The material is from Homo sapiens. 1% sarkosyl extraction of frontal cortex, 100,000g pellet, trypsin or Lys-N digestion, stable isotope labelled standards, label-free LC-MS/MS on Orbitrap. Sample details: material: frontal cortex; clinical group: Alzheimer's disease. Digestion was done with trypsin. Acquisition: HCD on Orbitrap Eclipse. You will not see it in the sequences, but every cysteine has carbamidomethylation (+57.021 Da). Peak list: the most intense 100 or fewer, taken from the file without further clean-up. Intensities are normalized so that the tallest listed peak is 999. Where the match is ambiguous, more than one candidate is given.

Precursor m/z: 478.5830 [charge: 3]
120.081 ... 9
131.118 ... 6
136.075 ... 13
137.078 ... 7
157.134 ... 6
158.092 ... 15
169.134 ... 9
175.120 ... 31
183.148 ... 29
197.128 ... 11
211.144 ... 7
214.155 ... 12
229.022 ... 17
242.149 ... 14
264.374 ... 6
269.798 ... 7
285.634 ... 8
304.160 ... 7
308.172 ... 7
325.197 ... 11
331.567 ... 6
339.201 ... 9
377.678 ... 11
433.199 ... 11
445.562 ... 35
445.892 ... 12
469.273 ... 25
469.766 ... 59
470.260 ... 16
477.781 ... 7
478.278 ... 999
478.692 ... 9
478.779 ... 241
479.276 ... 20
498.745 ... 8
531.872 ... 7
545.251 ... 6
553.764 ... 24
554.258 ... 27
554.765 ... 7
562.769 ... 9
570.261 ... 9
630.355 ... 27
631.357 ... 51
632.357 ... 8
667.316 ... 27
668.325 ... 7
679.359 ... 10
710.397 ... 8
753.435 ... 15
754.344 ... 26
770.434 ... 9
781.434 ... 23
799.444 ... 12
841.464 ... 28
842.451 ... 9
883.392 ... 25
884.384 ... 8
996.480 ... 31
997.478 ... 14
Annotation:
y1	175.120
y2	304.160
y3	433.199
y4	570.261
y4 2+	285.634
y5	667.316
y6	754.344
y6 2+	377.678
y7	883.392
y8	996.480
y8 2+	498.745
y9 2+	562.769
y11 3+	445.562
b2	197.128
y1-NH3	158.092
y9-H2O 2+	553.764
y9-NH3 2+	554.258
a2	169.134
internal PLQ	339.201
y11 3+ isotope	445.892
y9-NH3 2+ isotope	554.765
y5 isotope	668.325
y8 isotope	997.478
Top hit: VPLQLESPHEER
ID confidence: 99%
Modified residues: none
Elemental formula: C62H100N18O21
Mass error: -2.7 ppm
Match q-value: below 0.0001
Source protein: Diacylglycerol kinase eta (DGKH, Q86XP1)
Residues: 1069-1080
Taxon: Homo sapiens
Neutral mass: 1432.727 Da
Order taken from the database: none